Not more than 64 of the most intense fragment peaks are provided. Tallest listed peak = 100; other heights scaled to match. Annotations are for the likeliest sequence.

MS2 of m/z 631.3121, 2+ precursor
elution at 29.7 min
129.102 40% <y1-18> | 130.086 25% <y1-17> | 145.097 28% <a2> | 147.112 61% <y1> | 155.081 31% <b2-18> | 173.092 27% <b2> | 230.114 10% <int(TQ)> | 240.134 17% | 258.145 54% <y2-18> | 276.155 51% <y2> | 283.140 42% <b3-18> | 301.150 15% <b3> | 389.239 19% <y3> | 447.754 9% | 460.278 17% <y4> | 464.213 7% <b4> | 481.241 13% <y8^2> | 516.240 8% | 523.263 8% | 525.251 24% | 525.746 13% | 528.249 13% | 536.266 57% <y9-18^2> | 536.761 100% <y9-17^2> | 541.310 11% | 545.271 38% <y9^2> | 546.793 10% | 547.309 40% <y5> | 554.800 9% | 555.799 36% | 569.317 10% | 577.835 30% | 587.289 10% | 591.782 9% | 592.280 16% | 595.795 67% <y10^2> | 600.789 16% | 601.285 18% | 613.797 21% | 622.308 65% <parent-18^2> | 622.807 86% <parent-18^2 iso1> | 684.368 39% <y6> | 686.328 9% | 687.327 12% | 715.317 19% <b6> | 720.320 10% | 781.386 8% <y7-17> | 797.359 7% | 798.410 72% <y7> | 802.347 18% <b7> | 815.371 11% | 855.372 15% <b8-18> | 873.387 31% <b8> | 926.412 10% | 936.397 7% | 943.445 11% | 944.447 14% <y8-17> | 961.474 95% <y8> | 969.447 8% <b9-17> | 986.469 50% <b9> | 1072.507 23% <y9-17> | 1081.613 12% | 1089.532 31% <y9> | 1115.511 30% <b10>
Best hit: ATQYNHSAIEK [0.99]
Modified residues: none
Elemental formula: C54H84N16O19
Theoretical neutral mass: 1260.6099 Da
Precursor error: -0.2 ppm
Share of listed intensity explained: 78%
Cleavages seen: 10 of 10
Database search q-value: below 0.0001
Precursor neutral mass: 1260.610 Da
Order not fixed by the main ion series: none

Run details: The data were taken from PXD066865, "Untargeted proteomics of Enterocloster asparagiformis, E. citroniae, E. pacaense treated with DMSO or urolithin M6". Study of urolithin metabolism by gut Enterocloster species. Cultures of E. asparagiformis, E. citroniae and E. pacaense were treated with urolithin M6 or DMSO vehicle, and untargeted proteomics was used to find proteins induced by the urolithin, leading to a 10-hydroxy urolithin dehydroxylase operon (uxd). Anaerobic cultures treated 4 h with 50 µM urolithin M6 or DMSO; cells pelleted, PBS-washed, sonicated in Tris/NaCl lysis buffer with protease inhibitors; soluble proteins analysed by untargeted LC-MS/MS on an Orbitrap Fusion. The sample: material: cell lysate; treatment: vehicle (DMSO); time: 4 h. enzyme=trypsin. What were the spectra measured on? Orbitrap Fusion.